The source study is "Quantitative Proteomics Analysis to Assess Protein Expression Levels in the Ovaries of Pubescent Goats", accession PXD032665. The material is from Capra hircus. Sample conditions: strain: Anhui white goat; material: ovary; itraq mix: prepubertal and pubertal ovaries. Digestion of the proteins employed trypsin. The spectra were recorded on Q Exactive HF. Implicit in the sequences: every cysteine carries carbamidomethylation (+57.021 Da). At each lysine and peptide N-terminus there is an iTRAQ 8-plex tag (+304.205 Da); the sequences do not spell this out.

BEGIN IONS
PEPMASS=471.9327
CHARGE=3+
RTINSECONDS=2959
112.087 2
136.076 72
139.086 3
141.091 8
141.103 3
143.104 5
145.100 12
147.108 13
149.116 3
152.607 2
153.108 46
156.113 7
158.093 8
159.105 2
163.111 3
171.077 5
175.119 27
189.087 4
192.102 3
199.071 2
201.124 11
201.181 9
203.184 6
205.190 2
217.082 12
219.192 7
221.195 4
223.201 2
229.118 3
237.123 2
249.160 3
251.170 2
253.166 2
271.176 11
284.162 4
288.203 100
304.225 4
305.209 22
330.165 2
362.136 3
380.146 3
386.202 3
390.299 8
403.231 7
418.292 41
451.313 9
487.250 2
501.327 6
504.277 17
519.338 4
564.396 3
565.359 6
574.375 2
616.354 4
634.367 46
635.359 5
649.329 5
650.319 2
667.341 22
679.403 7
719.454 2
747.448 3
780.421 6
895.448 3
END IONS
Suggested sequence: ITDLYTDLR [99%]
Chemical formula: C56[13C]7H104N15[15N]O20 | Monoisotopic mass: 1412.7818 Da | Mass error: -3.9 ppm | Bond coverage: 8 of 8 | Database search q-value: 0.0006 | Measured neutral mass: 1412.776 Da | Order not fixed by the main ion series: none
Peak annotations:
ion	m/z
y1	175.119
y2	288.203
y3	403.231
y4	504.277
y5	667.341
y6	780.421
y7	895.448
b1	418.292
b2	519.338
b3	634.367
b4	747.448
y1-NH3	158.093
y2-NH3	271.176
y3-NH3	386.202
y4-NH3	487.250
y5-H2O	649.329
y5-NH3	650.319
b2-H2O	501.327
b3-H2O	616.354
a1	390.299
a4	719.454
internal TD-CO	189.087
internal TD-H2O	199.071
internal DL-CO	201.124
internal TD	217.082
internal DL	229.118
internal TDL	330.165
internal YTD-H2O	362.136
internal YTD	380.146
immonium R-NH3	112.087
immonium Y	136.076
tag ion	305.209